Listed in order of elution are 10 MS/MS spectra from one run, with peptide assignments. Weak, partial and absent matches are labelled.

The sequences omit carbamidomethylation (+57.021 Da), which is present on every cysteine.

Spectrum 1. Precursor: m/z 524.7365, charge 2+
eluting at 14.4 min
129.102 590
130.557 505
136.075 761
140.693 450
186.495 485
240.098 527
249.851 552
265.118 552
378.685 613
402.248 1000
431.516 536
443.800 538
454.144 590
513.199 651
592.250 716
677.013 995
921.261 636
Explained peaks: no assignments
Assignment: no reliable match

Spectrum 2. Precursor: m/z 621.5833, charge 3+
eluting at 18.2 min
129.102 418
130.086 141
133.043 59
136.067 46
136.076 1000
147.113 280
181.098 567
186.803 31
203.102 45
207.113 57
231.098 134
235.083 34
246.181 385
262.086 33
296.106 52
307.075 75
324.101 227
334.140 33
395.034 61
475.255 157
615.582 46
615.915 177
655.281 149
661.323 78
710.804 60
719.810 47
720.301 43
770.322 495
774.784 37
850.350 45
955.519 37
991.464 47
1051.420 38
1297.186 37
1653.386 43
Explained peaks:
  129.10 y_1-H2O
  130.09 y_1-NH3
  133.04 Imm-C(cam)
  136.08 Imm-Y
  147.11 y_1
  203.10 internal TE-CO
  231.10 internal TE
  246.18 y_2
  262.09 internal CT
  296.11 a_2
  324.10 b_2
  475.26 y_5
  615.58 precursor-H2O^3
  615.92 precursor-NH3^3
  655.28 y_12^2
  661.32 y_7
  710.80 y_13-H2O^2
  719.81 y_13^2
  770.32 y_14^2
  850.35 y_15^2
Assignment: YCTEMKDNCGEGGDVK
Confidence in the match: confident, 99%

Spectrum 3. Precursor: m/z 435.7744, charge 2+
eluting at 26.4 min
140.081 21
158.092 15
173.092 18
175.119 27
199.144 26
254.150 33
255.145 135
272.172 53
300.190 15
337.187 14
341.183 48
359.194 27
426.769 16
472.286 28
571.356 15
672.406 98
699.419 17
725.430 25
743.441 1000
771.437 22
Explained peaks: no assignments
Assignment: no confident match

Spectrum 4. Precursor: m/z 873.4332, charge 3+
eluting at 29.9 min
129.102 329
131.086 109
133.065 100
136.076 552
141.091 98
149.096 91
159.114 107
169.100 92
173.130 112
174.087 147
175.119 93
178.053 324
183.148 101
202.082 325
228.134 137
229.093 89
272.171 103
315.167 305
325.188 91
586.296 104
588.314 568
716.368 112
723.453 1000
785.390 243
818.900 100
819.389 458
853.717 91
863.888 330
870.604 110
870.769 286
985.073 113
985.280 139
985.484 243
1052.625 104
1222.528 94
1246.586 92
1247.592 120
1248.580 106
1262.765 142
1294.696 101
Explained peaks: no assignments
Assignment: none found

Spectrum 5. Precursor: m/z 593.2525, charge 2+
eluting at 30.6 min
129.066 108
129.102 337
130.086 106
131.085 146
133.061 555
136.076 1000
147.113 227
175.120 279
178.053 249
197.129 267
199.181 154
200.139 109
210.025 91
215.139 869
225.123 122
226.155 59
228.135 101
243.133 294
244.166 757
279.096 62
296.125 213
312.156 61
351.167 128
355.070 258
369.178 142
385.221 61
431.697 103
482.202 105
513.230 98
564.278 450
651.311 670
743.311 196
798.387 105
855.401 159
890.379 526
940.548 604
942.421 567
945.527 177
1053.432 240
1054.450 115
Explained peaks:
  133.06 y_1
  136.08 Imm-Y
  279.10 y_2-NH3
  296.13 y_2
  482.20 b_4
  743.31 b_6
  890.38 b_7
  1053.43 b_8
Assignment: NTHEFNFYN
Confidence in the match: likely, 75%

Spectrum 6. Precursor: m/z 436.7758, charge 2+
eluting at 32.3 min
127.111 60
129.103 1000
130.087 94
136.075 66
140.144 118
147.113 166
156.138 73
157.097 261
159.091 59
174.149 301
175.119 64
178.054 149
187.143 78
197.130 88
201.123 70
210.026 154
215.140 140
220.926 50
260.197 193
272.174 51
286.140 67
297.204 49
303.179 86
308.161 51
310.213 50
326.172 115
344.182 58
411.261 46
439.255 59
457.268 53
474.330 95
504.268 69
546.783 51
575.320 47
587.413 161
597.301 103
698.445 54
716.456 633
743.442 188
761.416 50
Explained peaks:
  129.10 a_2
  130.09 y_1-NH3
  147.11 y_1
  157.10 b_2
  187.14 internal IT-CO
  197.13 internal IT-H2O
  215.14 internal IT
  260.20 y_2
  286.14 b_3
  326.17 internal EIT-H2O
  344.18 internal EIT
  457.27 internal EITI
  474.33 y_4
  587.41 y_5
  698.45 y_6-H2O
  716.46 y_6
Assignment: GVEITIIK
Confidence in the match: probable, 90%

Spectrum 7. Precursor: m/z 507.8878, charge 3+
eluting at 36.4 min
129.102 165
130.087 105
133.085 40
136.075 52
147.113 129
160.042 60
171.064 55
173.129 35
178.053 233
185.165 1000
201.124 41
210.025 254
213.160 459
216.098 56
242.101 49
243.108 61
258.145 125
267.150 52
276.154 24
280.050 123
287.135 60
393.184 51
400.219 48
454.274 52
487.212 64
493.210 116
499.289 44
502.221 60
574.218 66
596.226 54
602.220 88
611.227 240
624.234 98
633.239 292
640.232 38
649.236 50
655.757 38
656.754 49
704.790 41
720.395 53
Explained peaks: no assignments
Assignment: no reliable match

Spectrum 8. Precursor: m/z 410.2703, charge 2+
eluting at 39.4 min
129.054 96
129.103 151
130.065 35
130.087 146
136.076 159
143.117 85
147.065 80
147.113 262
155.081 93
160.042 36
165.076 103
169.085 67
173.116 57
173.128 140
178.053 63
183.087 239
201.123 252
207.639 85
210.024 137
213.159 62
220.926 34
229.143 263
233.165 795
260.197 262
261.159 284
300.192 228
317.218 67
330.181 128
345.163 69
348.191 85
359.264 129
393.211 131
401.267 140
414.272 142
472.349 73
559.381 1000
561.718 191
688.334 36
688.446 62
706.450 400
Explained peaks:
  129.10 y_1-H2O
  130.09 y_1-NH3
  147.11 y_1
  173.13 internal SI-CO
  201.12 internal SI
  213.16 internal IV
  233.17 a_2
  260.20 y_2
  261.16 b_2
  300.19 internal SIV
  330.18 b_3-H2O
  348.19 b_3
  359.26 y_3
  401.27 precursor-H2O^2
  472.35 y_4
  559.38 y_5
  706.45 y_6
Assignment: LFSIVLK
Confidence in the match: probable, 95%

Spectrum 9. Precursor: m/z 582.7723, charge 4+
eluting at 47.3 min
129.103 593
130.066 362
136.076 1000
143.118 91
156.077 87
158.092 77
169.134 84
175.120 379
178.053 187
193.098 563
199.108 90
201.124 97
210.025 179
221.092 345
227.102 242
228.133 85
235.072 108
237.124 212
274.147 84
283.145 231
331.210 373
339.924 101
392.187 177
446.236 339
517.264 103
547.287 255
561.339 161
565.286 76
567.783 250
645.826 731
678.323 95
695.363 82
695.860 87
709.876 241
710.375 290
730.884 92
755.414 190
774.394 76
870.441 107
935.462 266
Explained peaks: no assignments
Assignment: no peptide assigned
Part of the spectrum fits: KYSQGNVSAVGVTYDGHTALTR, charge 4, m/z 581.80; its peaks: y_1 175.12, y_5 561.34, b_6 678.32, y_7 755.41, y_8 870.44, b_9 935.46

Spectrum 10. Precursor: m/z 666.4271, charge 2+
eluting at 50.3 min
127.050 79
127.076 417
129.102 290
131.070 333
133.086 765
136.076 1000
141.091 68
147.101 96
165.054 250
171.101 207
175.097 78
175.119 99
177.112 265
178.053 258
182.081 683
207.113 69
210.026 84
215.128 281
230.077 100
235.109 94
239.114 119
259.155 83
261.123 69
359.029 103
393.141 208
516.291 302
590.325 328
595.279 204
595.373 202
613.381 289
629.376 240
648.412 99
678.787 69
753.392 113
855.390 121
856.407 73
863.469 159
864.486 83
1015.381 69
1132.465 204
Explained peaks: no assignments
Assignment: unassigned

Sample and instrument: Origin (species): Dictyostelium discoideum. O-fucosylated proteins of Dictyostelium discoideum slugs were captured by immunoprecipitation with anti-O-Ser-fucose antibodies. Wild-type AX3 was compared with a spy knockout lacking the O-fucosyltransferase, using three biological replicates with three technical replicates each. Conditions of this sample: strain: AX3; genotype: wild type; treatment: immunoprecipitation with anti-O-Ser-fucose antibody; extract: anti-FOS immunoprecipitate. Protease used: trypsin. Spectra were acquired by HCD fragmentation; the instrument was Q Exactive Plus.